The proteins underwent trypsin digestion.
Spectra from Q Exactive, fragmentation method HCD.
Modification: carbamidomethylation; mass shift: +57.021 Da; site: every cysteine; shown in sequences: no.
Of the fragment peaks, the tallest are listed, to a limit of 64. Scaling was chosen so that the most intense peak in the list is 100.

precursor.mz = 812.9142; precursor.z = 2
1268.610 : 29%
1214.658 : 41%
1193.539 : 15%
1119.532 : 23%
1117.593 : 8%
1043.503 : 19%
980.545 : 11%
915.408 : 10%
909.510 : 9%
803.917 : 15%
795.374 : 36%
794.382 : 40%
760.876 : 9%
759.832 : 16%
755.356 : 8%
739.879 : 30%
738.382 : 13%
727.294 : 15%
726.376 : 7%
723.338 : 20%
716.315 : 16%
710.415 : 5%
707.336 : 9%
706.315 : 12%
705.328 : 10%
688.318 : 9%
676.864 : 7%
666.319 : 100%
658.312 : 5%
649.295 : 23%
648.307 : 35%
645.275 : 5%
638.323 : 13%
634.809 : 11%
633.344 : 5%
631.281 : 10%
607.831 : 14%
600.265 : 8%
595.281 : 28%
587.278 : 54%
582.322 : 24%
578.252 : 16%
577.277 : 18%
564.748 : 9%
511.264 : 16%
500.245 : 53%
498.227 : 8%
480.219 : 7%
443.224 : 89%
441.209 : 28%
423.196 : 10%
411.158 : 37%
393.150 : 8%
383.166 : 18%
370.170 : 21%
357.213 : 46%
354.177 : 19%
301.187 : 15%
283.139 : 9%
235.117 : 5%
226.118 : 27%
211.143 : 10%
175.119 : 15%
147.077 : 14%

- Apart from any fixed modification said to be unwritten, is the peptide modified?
  No, none to report.

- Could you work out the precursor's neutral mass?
  Neutral mass: 1623.814 Da; formula: (m/z − 1.00728) × 2.

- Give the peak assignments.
  y1	147.077
y3	357.213
y5	582.322
y6	710.415
y8	909.510
y9	980.545
y10	1117.593
y11	1214.658
y11 2+	607.831
b4	411.158
b6	645.275
b7	716.315
b9	915.408
b10	1043.503
b12	1268.610
b12 2+	634.809
b14 2+	739.879
b4-H2O	393.150
a4	383.166
a7	688.318
prec-H2O 2+	803.917
internal-PHAAQK	633.344

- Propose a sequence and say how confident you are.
  GSEHPHAAQKPQPLQ
Conf.: near certain, 99%
Not ruled out: none

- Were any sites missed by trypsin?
  Missed cleavages: none.

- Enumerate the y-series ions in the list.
  y1, y3, y5, y6, y8, y9, y10 and y11.

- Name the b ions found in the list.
  b4, b6, b7, b9, b10, b12 and b14.

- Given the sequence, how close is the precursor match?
  With a calculated m/z of 812.9132, the error comes to +1.3 ppm.